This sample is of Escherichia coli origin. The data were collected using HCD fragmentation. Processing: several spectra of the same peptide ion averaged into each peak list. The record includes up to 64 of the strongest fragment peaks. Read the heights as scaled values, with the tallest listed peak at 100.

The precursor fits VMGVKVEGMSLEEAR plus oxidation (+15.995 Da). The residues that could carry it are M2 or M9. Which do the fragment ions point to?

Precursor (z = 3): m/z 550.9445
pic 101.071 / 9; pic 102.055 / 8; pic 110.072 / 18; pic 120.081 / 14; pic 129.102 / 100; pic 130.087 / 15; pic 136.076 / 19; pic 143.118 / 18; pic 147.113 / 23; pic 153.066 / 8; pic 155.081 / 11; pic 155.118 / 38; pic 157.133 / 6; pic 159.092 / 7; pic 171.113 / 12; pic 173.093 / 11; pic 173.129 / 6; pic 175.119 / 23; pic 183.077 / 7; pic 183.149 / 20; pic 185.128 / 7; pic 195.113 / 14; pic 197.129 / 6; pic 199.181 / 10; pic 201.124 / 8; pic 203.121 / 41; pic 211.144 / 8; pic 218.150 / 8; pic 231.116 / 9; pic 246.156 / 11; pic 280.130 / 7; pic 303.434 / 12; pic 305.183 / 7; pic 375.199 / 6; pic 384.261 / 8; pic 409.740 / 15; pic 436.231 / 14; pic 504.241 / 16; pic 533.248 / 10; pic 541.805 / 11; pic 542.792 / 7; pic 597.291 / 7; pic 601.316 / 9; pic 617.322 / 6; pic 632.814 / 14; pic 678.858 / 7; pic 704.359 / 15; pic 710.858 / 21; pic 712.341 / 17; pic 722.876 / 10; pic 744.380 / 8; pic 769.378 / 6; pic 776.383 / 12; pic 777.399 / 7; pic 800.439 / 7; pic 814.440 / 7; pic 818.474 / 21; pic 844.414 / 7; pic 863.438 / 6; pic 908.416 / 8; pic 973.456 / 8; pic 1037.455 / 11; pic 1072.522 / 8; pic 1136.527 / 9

Compatible with y(11)++ at 632.814, y(13)++ at 710.858 and y(9) at 1037.455: M9. Not compatible: M2. Site assignment: M9 (VMGVKVEGM[Oxidation]SLEEAR).

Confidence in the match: 0.99
Ions assigned: {"a(2)": 203.121, "y(1)": 175.119, "y(13)++": 710.858, "y(4)": 504.241, "y(6)": 704.359, "y(11)++": 632.814, "y(14)++": 776.383, "y(9)": 1037.455, "y(2)": 246.156, "b(2)": 231.116, "y(10)": 1136.527, "imm. E": 102.055, "y(14)-CH4SO++": 744.380, "y(10)-CH4SO": 1072.522, "y(9)-CH4SO": 973.456, "y(8)": 908.416, "int. GVKV": 384.261, "y(13)-CH4SO++": 678.858, "y(8)-CH4SO": 844.414, "b(8)": 800.439, "y(5)": 617.322, "y(3)": 375.199}